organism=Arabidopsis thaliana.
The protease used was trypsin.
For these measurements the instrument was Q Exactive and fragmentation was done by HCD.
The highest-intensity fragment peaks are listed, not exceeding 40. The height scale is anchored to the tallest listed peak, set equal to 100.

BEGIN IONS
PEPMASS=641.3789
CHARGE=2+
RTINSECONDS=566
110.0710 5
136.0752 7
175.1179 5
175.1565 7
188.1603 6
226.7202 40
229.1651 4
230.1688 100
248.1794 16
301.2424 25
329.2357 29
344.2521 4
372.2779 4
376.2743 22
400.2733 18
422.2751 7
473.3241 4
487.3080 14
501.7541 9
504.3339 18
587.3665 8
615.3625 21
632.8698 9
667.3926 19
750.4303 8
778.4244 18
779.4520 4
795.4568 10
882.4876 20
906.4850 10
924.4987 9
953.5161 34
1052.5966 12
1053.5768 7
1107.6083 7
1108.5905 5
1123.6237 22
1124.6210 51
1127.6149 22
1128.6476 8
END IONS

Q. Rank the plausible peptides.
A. (+229.16)-VASQYQK(+229.16)
Certainty: very strong
Alternatives: -

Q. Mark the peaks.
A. 136.0752 immonium Y | 230.1688 intact tag | 301.2424 a1 | 329.2357 b1 | 372.2779 a2 | 376.2743 y1 | 400.2733 b2 | 487.3080 b3 | 504.3339 y2 | 587.3665 a4 | 615.3625 b4 | 632.8698 precursor-17^2 | 667.3926 y3 | 750.4303 a5 | 778.4244 b5 | 795.4568 y4 | 882.4876 y5 | 906.4850 b6 | 953.5161 y6

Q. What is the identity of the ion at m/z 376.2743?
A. You are looking at y1 at m/z 376.2743, which corresponds to the last residue (K), charge 1+.

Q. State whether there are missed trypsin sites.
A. There are none.

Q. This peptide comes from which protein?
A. Uncharacterized protein AT4g30990 (F6I18.100, O65551), residues 2844 to 2850 (shared; other genes: 7).